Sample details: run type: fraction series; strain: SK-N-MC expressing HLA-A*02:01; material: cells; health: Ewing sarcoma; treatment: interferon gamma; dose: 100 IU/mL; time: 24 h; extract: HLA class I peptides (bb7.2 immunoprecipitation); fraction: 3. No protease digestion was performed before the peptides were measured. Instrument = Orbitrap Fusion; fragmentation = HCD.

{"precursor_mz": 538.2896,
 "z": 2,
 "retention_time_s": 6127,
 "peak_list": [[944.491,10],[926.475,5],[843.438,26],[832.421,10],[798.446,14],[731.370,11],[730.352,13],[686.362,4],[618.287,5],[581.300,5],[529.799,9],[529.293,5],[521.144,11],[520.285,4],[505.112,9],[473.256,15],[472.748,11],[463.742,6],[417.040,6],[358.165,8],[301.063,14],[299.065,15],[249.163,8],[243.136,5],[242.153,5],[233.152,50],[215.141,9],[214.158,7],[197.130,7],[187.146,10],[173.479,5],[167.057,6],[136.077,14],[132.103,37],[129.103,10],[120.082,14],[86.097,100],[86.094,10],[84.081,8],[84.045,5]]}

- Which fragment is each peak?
  y1 = 132.103, y2 = 233.152, b2 = 242.153, b6 = 730.352, b7 = 843.438, b8 = 944.491, y2-18 = 215.141, b5-18 = 581.300, b8-18 = 926.475, a2 = 214.158, prec-18^2 = 529.293, int(LE) = 243.136, int(LED) = 358.165, immonium E-18 = 84.045, immonium L/I = 86.097

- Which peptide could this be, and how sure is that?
  1) QILEDMITI 99%